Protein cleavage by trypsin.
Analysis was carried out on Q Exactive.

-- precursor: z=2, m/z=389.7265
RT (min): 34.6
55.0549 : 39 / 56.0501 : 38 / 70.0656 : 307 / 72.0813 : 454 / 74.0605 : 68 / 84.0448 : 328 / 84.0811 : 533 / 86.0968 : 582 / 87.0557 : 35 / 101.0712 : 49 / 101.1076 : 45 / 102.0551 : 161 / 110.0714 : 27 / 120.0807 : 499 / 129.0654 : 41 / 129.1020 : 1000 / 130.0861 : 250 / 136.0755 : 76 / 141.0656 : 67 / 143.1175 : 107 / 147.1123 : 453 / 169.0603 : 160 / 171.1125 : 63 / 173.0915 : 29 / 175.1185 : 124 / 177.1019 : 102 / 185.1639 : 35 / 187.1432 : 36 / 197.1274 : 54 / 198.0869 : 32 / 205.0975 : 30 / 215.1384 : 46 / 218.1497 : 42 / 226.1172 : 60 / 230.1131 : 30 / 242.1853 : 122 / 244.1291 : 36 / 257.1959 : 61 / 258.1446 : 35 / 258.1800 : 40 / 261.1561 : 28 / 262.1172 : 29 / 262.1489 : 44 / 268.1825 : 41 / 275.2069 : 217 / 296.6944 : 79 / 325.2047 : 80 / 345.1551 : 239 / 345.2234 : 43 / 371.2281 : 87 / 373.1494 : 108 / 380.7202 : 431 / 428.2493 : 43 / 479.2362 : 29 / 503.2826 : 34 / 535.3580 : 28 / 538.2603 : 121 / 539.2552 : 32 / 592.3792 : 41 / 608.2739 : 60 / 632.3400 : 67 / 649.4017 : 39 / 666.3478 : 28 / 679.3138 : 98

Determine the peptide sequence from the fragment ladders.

The precursor has m/z 389.7265 and charge 2+, which gives a neutral mass of 777.438 Da.

The y series goes from the C-terminus, and its starting value is water plus a proton (19.018):
y1 147.1123: +128.0945 = K
y2 275.2069: +128.0946 = K
y4 535.3580: +260.1511 = a gap (could be F + L/I, in either order)
y5 592.3792: +57.0212 = G
y6 649.4017: +57.0225 = G
Gap from the last y ion to MH+: 129.04 = E

So far the sequence reads EGG<gap 260.1511>KK, with masses in place of the unread parts.

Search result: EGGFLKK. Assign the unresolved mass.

260.1511 Da is FL, whose residues add up to 260.152.
Its calculated mass is 777.438 Da, and the precursor gives 777.438.

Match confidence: good, 95%
Matched peaks: {"immonium E-H2O": 84.0448, "immonium K-NH3": 84.0811, "immonium L/I": 86.0968, "immonium K": 101.1076, "a(1)": 102.0551, "immonium F": 120.0807, "y(1)-H2O": 129.1020, "y(1)-NH3": 130.0861, "y(1)": 147.1123, "b(2)-H2O": 169.0603, "y(2)-H2O": 257.1959, "y(2)-NH3": 258.1800, "internal GGF": 262.1172, "y(4) 2+": 268.1825, "y(2)": 275.2069, "y(5) 2+": 296.6944, "y(6) 2+": 325.2047, "b(4)-H2O": 373.1494, "precursor-H2O 2+": 380.7202, "y(4)": 535.3580, "y(5)": 592.3792, "b(6)": 632.3400, "y(6)": 649.4017}